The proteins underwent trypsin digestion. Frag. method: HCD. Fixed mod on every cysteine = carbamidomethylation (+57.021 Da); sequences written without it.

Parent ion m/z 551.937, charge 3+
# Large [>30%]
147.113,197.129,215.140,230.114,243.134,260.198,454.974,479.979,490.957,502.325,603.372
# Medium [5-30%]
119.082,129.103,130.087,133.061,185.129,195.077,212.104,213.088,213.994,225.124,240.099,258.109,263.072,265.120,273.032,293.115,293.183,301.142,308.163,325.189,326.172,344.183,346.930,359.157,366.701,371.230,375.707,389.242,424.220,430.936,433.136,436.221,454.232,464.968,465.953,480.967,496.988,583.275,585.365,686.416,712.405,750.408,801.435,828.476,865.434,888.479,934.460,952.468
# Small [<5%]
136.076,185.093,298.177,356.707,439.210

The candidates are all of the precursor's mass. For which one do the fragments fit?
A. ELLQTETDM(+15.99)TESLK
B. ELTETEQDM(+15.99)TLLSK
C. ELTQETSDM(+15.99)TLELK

C.

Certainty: 99%
Assigned peaks: y1-18 (129.103), y1-17 (130.087), y1 (147.113), int TQ-18 (212.104), a2 (215.140), b2-18 (225.124), int TQ (230.114), int QE-18 (240.099), b2 (243.134), int QE (258.109), y2 (260.198), int DM(+15.99) (263.072), y5-18^2 (293.183), b3-18 (326.172), b3 (344.183), int TQE (359.157), y6-18^2 (366.701), y3-18 (371.230), y6^2 (375.707), y3 (389.242), y7-18^2 (424.220), b4-18 (454.232), y4 (502.325), b5-18 (583.275), y5-18 (585.365), y5 (603.372), y6 (750.408), y7-64 (801.435), y7 (865.434), y8-18 (934.460), y8 (952.468)